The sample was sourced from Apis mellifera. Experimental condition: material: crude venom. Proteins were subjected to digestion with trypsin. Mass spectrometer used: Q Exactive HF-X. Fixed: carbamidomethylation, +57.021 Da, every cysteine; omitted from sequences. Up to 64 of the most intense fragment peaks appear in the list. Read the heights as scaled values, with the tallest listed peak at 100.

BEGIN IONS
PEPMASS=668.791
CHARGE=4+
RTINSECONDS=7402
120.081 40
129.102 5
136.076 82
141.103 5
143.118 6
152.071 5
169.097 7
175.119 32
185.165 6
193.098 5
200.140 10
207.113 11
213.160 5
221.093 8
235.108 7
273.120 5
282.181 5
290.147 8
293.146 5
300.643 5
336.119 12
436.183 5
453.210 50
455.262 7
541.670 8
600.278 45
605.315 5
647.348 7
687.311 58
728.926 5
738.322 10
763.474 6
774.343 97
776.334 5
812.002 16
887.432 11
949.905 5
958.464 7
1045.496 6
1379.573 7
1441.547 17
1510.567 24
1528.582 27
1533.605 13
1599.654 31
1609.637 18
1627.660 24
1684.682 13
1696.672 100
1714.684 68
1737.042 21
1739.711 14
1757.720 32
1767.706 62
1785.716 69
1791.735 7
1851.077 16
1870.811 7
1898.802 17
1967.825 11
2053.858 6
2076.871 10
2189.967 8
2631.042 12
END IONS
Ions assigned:
ion	m/z
y1+ +R	175.119
y2+ +D	290.147
y3+ +Y	453.210
y4+ +F	600.278
y4++	300.643
y5+ +S	687.311
y6+ +S	774.343
y7+ +L	887.432
y8+ +A	958.464
y9+ +S	1045.496
y15+	1791.735
y18+ +GDI	2076.871
y19+ +L	2189.967
b2+ +YG	221.093
b3+ +D	336.119
b12+	1441.547
b13+ +S	1528.582
b14+ +V	1627.660
b15+ +S	1714.684
b16+ +A	1785.716
b17+ +L	1898.802
y2-NH3+	273.120
y3-NH3+	436.183
b13-H2O+	1510.567
b14-H2O+	1609.637
b15-H2O+	1696.672
b16-H2O+	1767.706
b18-H2O+	1967.825
a2+	193.098
a14+	1599.654
a16+	1757.720
a17+	1870.811
internal-SF-CO	207.113
internal-SF	235.108
imm. F	120.081
imm. Y	136.076
Peptide call: YGDFLGDIYTEESVSALSSFYDR with a calcium ion in place of two protons (+37.947 Da) (unlocalised), 90%